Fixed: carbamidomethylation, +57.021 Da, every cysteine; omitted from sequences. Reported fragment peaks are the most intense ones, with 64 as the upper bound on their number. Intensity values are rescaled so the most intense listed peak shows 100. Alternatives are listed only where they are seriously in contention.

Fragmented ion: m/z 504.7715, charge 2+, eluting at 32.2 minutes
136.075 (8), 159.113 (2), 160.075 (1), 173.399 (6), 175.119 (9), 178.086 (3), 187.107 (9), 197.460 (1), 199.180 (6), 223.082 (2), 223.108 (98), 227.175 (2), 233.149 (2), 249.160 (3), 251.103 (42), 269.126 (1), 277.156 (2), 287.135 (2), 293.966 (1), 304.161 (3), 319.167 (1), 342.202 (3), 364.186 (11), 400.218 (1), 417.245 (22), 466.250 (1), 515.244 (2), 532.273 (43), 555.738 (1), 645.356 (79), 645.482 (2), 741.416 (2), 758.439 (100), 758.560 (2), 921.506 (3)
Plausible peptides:
1. SYLLDIER, probability 0.99
Monoisotopic mass: 1007.5288 Da
Matched intensity: 92%
Bond coverage: 7 of 7
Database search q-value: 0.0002
Species: Ferrimicrobium acidiphilum
Order not fixed by the main ion series: none
Peak labels: immonium Y at 136.075; y1+ at 175.119; int LL-CO at 199.180; a2+ at 223.108; int LL at 227.175; int YL-CO at 249.160; b2+ at 251.103; int YL at 277.156; y2-NH3+ at 287.135; y2+ at 304.161; int LLD at 342.202; b3+ at 364.186; y3-NH3+ at 400.218; y3+ at 417.245; y4-NH3+ at 515.244; y4+ at 532.273; y5+ at 645.356; y6-NH3+ at 741.416; y6+ at 758.439; y7+ at 921.506

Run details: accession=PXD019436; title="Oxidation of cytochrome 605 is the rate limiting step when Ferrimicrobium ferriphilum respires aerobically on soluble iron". organism=Ferrimicrobium acidiphilum DSM 19497. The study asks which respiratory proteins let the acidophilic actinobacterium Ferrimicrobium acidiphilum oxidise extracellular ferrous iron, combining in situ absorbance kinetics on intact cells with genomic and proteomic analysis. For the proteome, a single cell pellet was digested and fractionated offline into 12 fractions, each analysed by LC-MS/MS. Recorded for this sample: run type: fraction series; strain: DSM 19497; material: cells; fraction: basic reverse phase fraction 07. Protease used: trypsin. Instrument: Orbitrap Fusion; fragmentation: HCD.